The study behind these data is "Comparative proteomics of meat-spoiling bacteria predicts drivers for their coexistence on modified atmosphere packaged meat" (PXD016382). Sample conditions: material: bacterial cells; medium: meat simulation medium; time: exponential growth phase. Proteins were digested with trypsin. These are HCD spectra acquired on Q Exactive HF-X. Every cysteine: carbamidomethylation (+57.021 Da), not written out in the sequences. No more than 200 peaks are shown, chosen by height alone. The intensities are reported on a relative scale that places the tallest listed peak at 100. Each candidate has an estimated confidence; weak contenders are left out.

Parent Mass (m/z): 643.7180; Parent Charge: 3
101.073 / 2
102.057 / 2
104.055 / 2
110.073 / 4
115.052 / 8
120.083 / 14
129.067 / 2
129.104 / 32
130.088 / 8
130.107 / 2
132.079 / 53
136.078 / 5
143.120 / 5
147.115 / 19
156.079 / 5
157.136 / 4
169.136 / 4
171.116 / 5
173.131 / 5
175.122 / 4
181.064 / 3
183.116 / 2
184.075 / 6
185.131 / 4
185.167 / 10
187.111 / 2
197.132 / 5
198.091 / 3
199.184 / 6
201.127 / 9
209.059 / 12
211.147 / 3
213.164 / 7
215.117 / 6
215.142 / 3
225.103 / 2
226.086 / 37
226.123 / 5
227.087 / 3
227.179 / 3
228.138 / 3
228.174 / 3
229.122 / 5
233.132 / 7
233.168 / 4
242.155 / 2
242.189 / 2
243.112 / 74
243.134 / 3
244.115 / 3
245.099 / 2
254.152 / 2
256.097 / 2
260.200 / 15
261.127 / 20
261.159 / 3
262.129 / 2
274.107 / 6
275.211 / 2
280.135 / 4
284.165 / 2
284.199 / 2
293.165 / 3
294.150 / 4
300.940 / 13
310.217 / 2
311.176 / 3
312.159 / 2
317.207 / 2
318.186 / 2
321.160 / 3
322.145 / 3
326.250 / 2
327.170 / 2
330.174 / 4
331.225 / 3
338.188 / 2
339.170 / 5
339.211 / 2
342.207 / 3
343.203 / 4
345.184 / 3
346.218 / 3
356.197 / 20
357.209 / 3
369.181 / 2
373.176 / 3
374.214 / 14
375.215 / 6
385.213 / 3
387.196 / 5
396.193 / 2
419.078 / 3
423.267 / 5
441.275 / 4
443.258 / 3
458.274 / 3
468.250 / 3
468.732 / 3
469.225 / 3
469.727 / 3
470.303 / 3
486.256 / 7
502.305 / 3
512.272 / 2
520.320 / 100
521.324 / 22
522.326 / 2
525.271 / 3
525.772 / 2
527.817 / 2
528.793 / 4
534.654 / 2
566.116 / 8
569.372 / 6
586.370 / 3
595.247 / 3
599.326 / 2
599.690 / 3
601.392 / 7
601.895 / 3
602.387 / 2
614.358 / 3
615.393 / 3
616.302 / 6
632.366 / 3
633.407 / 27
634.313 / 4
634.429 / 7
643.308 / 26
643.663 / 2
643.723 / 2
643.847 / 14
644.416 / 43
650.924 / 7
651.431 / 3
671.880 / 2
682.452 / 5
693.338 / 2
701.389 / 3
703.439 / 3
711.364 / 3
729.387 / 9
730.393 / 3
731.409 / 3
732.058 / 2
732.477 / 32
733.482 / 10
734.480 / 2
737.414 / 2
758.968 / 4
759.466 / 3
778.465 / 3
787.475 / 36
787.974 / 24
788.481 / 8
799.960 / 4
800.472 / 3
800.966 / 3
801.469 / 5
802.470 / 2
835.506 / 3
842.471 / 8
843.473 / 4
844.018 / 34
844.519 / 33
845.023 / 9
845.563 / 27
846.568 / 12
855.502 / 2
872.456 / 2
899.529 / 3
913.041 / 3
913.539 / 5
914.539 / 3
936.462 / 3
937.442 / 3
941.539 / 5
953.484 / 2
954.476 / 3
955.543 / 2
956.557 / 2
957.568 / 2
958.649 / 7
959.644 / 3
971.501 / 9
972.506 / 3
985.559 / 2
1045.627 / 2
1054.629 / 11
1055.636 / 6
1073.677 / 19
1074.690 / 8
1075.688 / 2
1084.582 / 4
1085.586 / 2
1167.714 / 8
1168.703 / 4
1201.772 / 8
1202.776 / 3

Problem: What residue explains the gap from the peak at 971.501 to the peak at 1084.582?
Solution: Between the peaks lies a gap of 113.081, matching leucine or isoleucine (L/I), for which the residue mass is 113.084.

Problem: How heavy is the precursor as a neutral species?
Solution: With 1.00728 as the proton mass, (m/z − 1.00728) × 3 = 1928.132 Da.

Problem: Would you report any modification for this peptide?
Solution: No modifications to list.

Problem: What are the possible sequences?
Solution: NQLGTDVKDILVIPYIK
Est. probability: 99%
Other contenders: nothing close

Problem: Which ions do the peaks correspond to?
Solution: [(101.073, "immonium Q"), (129.104, "y1-18"), (130.088, "y1-17"), (130.107, "y1-18 isotope"), (136.078, "immonium Y"), (143.120, "LG-28 internal"), (147.115, "y1"), (171.116, "LG internal"), (185.167, "LV-28 internal"), (199.184, "IL-28 internal"), (201.127, "DI-28 internal"), (211.147, "IP internal"), (213.164, "LV internal"), (215.117, "a2"), (225.103, "b2-18"), (226.086, "b2-17"), (227.087, "b2-17 isotope"), (227.179, "IL internal"), (228.174, "VK internal"), (229.122, "DI internal"), (233.132, "PY-28 internal"), (242.155, "QL internal"), (242.189, "y2-18"), (243.112, "b2"), (244.115, "b2 isotope"), (256.097, "GTD-18 internal"), (260.200, "y2"), (261.127, "PY internal"), (262.129, "PY internal isotope"), (274.107, "GTD internal"), (310.217, "VIP internal"), (317.207, "y5(2+)"), (326.250, "ILV internal"), (338.188, "b3-18"), (339.170, "b3-17"), (342.207, "DIL internal"), (343.203, "DVK internal"), (356.197, "b3"), (373.176, "GTDV internal"), (374.214, "IPY internal"), (375.215, "IPY internal isotope"), (387.196, "LGTD internal"), (396.193, "b4-17"), (423.267, "y3"), (441.275, "DILV internal"), (470.303, "KDIL internal"), (486.256, "b9(2+)"), (520.320, "y4"), (521.324, "y4 isotope"), (522.326, "y4 2nd isotope"), (601.392, "y10(2+)"), (601.895, "y10(2+) isotope"), (633.407, "y5"), (650.924, "y11(2+)"), (651.431, "y11(2+) isotope"), (732.477, "y6"), (733.482, "y6 isotope"), (734.480, "y6 2nd isotope"), (758.968, "y13(2+)"), (759.466, "y13(2+) isotope"), (778.465, "y14-18(2+)"), (787.475, "y14(2+)"), (787.974, "y14(2+) isotope"), (788.481, "y14(2+) 2nd isotope"), (835.506, "y15-17(2+)"), (844.018, "y15(2+)"), (844.519, "y15(2+) isotope"), (845.023, "y15(2+) 2nd isotope"), (845.563, "y7"), (846.568, "y7 isotope"), (899.529, "y16-17(2+)"), (953.484, "b9-18"), (954.476, "b9-17"), (958.649, "y8"), (959.644, "y8 isotope"), (971.501, "b9"), (972.506, "b9 isotope"), (1073.677, "y9"), (1084.582, "b10"), (1085.586, "b10 isotope"), (1201.772, "y10"), (1202.776, "y10 isotope")]

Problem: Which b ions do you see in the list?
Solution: b2, b3, b9 and b10.

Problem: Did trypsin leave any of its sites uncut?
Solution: No cut occurred after K8, so the count is 1.